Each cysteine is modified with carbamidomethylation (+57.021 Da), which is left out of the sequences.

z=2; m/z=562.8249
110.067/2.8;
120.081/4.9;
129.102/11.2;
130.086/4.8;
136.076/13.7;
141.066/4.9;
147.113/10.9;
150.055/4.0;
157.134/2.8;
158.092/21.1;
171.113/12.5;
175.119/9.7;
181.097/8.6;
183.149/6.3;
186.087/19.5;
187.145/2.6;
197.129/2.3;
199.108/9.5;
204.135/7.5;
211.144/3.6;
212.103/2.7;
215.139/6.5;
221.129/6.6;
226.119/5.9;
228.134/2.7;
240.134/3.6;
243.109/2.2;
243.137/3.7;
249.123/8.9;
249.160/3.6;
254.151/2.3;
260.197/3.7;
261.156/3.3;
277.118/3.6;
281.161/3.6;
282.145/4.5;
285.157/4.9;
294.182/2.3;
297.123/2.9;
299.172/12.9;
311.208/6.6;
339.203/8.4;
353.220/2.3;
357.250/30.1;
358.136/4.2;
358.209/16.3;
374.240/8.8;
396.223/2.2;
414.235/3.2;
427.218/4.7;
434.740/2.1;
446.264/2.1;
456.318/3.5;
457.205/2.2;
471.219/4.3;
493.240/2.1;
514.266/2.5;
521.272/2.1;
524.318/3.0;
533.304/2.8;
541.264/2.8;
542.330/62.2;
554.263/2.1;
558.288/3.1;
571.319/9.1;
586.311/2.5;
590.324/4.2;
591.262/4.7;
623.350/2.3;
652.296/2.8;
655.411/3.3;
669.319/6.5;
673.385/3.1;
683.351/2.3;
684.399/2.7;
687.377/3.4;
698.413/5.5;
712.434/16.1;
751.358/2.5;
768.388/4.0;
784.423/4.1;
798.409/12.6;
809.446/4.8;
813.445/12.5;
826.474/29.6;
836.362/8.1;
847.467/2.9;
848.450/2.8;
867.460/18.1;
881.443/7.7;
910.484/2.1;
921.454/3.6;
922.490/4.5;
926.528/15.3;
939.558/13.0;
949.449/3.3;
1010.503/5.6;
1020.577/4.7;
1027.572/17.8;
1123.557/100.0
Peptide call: NALNGLPAGIGK (prob. 0.99)
Modified residues: none; Molecular formula: C49H85N15O15; Calculated monoisotopic mass: 1123.6350 Da; Mass error: +0.3 ppm; Explained intensity: 33%; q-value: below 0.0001; Protein match: Cytosol aminopeptidase (g.23098, A0A1B6G7K8); Protein positions: 63-74
Labelled peaks: 542.330 -> y6, 826.474 -> y9, 158.092 -> a2, 186.087 -> b2, 712.434 -> y8, 939.558 -> y10, 299.172 -> b3, 129.102 -> y1-H2O, 147.113 -> y1, 374.240 -> y4, 339.203 -> int GLPA, 204.135 -> y2, 226.119 -> int PAG, 285.157 -> int LNG, 130.086 -> y1-NH3, 809.446 -> y9-NH3, 282.145 -> b3-NH3, 281.161 -> b3-H2O, 655.411 -> y7, 228.134 -> int GIG, 396.223 -> int PAGIG

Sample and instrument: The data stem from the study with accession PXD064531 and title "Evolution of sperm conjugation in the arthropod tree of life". Sample conditions: organism: Cuerna striata; material: spermatostyles (pooled from several males); extract: SDS-PAGE gel slice, in-gel tryptic digest; fraction: gel slice 2. The sample was digested using trypsin. The instrument used was Orbitrap Fusion Lumos.